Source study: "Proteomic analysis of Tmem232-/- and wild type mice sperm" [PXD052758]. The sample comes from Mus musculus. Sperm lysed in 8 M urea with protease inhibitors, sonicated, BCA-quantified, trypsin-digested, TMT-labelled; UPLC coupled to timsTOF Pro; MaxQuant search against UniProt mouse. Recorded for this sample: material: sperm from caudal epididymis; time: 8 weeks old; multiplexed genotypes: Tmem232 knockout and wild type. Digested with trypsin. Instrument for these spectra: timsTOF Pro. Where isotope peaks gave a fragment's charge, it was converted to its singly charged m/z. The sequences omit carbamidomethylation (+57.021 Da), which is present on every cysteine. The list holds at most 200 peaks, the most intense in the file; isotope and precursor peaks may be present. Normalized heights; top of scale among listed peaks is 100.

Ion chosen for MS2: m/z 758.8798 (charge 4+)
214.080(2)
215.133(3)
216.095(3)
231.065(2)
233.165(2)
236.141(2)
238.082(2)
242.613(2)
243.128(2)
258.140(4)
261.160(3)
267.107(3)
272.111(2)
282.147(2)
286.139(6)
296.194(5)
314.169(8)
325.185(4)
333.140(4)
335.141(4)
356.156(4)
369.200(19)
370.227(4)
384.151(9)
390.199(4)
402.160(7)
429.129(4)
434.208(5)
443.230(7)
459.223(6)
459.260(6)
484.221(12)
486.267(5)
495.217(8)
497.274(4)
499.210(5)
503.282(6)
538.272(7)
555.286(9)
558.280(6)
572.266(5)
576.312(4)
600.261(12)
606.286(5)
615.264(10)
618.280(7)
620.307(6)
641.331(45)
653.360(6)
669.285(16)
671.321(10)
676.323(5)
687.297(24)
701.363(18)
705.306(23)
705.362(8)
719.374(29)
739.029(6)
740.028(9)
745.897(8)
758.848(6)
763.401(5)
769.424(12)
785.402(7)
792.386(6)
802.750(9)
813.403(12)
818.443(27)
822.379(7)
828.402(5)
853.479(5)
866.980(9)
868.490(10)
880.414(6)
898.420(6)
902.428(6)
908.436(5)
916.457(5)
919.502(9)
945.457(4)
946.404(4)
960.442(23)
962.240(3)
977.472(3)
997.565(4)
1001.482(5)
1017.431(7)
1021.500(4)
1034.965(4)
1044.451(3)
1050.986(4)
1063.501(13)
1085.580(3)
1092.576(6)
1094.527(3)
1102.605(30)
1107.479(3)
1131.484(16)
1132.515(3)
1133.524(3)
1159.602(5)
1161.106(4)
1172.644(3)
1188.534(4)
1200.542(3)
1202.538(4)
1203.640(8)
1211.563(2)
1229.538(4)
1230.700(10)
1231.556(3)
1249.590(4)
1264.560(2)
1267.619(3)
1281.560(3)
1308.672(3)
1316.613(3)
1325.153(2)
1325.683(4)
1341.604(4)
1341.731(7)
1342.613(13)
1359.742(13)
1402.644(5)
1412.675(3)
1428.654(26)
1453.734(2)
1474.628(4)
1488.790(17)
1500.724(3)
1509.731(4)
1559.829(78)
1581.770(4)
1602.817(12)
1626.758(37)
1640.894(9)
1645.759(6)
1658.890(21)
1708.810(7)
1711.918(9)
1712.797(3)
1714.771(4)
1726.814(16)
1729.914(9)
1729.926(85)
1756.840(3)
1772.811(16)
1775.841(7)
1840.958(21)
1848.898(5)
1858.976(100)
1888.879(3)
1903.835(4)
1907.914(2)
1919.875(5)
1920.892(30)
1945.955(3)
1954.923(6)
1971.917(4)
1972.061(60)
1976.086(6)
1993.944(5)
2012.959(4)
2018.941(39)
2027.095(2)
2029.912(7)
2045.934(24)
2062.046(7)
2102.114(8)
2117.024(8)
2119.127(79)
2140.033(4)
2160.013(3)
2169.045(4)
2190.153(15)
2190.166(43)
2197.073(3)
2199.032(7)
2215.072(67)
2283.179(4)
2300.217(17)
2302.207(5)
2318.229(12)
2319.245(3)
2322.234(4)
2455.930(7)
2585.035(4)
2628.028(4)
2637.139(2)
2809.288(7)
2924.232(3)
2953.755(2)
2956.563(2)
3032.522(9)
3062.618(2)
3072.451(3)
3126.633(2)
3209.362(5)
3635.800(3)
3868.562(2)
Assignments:
233.165  a2
242.613  y4²⁺
261.160  b2
325.185  QVP internal
369.200  y3
484.221  y4
486.267  b5-H2O
615.264  y5
701.363  b7-H2O
719.374  b7
739.029  y19³⁺
813.403  y7
818.443  b8
822.379  y14²⁺
960.442  y16²⁺
1050.986  y18-NH3²⁺
1063.501  y9
1200.542  y10
1428.654  y12
1626.758  y14-NH3
1772.811  y15
1919.875  y16
2018.941  y17
2197.073  y19-H2O
2215.072  y19
Candidates, best first: {"IFVGSSQVPVVFENTDLHSYVVMN[+0.9840]HGR": "90%"}
PTMs: deamidation on N24
Formula: C136H206N36O41S
Monoisotopic mass: 3031.4862 Da
Mass error: +1.3 ppm
Explained intensity: 20%
Bond coverage: 14 of 26
From protein: Nidogen-1 (Nid1, P10493)
Taxon: Mus musculus
Measured neutral mass: 3031.490 Da
Stretches of unproven order: I1-F2, V3-Q7, P9-V10, N14-T15, D16-L17, S19-Y20, H25-R27